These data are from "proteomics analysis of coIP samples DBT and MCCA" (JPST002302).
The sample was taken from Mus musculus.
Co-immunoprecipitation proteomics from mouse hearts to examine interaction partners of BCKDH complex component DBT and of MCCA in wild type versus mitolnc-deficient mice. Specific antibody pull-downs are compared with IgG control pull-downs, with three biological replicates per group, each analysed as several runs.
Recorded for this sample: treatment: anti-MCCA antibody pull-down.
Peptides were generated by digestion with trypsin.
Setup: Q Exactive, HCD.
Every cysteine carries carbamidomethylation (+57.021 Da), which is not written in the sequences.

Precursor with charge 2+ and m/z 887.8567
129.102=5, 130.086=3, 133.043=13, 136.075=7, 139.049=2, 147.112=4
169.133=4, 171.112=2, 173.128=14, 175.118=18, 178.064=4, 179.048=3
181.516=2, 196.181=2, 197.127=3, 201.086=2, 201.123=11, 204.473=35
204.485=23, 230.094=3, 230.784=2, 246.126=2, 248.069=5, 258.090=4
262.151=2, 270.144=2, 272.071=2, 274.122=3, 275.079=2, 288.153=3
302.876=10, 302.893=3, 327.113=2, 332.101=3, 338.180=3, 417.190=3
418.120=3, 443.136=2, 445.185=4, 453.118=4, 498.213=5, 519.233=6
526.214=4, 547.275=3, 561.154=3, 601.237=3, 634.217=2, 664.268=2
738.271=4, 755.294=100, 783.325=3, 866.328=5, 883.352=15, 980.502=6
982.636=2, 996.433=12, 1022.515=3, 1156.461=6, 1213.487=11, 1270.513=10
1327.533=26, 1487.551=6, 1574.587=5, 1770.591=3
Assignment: SLSCGGGCLQPCCYR, secure, 99%
Modified residues: only the fixed ones
Error: -3.8 ppm
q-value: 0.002
Measured neutral mass: 1773.699 Da
Peptide ends: one end was not made by the enzyme
Fragment matches: 133.043 is Imm-C(cam), 136.075 is Imm-Y, 173.128 is a2+, 175.118 is y1+, 201.123 is b2+, 230.094 is int PC-CO, 246.126 is int CL-CO, 248.069 is int SC, 258.090 is int PC, 270.144 is b3-H2O+, 274.122 is int CL, 275.079 is int CGG, 288.153 is b3+, 332.101 is int CGGG, 338.180 is y2+, 418.120 is int PCC, 498.213 is y3+, 601.237 is b7-H2O+, 664.268 is y11++, 738.271 is y5-NH3+, 755.294 is y5+, 866.328 is y6-NH3+, 883.352 is y6+, 996.433 is y7+, 1156.461 is y8+, 1213.487 is y9+, 1270.513 is y10+, 1327.533 is y11+, 1487.551 is y12+, 1574.587 is y13+